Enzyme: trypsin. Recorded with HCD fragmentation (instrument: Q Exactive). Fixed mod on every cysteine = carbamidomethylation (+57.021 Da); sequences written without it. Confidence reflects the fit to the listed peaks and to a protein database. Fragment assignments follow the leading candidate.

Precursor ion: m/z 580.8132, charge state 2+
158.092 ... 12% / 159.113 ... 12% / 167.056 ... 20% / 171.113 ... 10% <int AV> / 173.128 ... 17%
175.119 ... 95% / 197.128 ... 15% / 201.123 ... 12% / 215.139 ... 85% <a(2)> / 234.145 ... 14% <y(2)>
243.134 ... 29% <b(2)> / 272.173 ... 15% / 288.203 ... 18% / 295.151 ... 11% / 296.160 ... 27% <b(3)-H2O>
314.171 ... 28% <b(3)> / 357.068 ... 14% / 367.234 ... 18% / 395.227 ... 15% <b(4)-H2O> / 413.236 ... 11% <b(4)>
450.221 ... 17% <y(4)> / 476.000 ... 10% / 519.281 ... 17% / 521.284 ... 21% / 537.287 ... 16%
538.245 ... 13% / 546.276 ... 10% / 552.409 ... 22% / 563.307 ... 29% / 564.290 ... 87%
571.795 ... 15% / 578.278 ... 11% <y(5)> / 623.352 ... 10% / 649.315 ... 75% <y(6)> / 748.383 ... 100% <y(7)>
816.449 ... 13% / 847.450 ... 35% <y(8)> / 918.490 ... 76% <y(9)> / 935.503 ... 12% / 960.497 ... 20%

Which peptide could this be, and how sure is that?
EIAVVAQSESK (confidence 0.99)

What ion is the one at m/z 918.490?
The peak at m/z 918.490 is the ion y(9), which here means the last 9 residues (AVVAQSESK), charge 1+.